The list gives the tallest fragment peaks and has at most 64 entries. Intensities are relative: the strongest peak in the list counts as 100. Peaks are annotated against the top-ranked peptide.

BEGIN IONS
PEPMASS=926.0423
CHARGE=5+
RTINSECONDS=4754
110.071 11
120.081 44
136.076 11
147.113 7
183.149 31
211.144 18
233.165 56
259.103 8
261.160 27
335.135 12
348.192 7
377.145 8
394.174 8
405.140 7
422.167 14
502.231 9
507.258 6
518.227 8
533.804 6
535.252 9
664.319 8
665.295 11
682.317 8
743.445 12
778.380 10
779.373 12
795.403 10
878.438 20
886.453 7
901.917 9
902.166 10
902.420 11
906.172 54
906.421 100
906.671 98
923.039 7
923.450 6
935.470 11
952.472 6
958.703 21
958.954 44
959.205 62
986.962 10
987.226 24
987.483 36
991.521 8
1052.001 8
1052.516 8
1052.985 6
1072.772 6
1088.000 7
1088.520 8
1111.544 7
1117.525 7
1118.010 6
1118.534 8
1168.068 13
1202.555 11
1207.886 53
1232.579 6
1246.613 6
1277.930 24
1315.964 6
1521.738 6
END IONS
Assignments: 147.113 [y1 +K], 1521.738 [y13], 886.453 [y15^2 +HI], 987.483 [y17^2 +AM], 1052.001 [y18^2 +E], 1117.525 [y19^2 +M], 1232.579 [y21^2 +ET], 1207.886 [y31^3], 1277.930 [y33^3 +PI], 261.160 [b2 +FL], 348.192 [b3 +S], 682.317 [b6 +NGY], 795.403 [b7 +I], 502.231 [b5-NH3], 665.295 [b6-NH3], 778.380 [b7-NH3], 878.438 [b16-H2O^2], 233.165 [a2], 259.103 [internal SNG], 335.135 [internal NGY], 377.145 [internal DNF], 422.167 [internal SNGY], 110.071 [imm H], 120.081 [imm F], 136.076 [imm Y]
Best hit: FLSNGYIPIPGQQDKDNFQETMEAMHIMGFSHEEILSMLK [fairly high, 90%]
Modifications: none; Molecular formula: C205H313N51O63S4; Intensity explained: 38%; Backbone bonds with an ion: 12 of 39; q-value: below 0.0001; Residues whose order the peaks leave open: F1-L2, N4-Y6, P8-I9, P10-Q19, E20-T21, A24-M25, H26-I27, M28-L39

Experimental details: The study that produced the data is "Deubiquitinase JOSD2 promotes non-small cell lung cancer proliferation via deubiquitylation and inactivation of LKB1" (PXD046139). Sample origin: Homo sapiens. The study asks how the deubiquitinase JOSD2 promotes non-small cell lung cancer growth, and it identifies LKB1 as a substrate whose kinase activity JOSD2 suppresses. Experimental condition: material: cell lysate affinity pull-down. Protein digestion was performed with trypsin. Note that the data were acquired on Q Exactive Plus with HCD fragmentation.